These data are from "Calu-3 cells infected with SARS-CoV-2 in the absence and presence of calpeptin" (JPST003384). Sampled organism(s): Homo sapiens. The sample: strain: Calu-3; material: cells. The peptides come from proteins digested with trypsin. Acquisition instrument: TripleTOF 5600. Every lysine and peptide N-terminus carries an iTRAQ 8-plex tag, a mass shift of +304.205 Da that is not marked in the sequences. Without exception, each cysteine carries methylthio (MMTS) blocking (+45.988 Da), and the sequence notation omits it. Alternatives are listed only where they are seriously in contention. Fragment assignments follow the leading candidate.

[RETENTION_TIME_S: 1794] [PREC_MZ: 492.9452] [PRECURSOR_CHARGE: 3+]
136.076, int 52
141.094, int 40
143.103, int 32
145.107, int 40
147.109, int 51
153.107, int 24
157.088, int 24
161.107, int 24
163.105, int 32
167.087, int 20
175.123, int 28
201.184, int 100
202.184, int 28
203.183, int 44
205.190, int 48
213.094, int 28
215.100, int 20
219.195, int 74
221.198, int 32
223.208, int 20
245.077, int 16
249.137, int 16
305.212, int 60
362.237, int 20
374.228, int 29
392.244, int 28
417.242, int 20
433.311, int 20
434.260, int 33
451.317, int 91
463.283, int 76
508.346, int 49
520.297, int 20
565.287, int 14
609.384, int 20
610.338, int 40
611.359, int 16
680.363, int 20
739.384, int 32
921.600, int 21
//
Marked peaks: [(451.317, "y1"), (463.283, "b2"), (305.212, "cleaved tag"), (508.346, "y2"), (610.338, "b3"), (739.384, "b4"), (392.244, "b1"), (609.384, "y3")]
ID: SAFEETGK
Chance of being right: 99%
Also possible: none found
Modifications: only the fixed ones; Monoisotopic mass: 1475.8081 Da; Precursor mass error: +3.8 ppm; Matched intensity: 28%; Bond coverage: 7 of 7; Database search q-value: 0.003; Protein match: Protein canopy homolog 3 (CNPY3, Q9BT09); Residues: 61-68; Organism: Homo sapiens; Observed mass: 1475.814 Da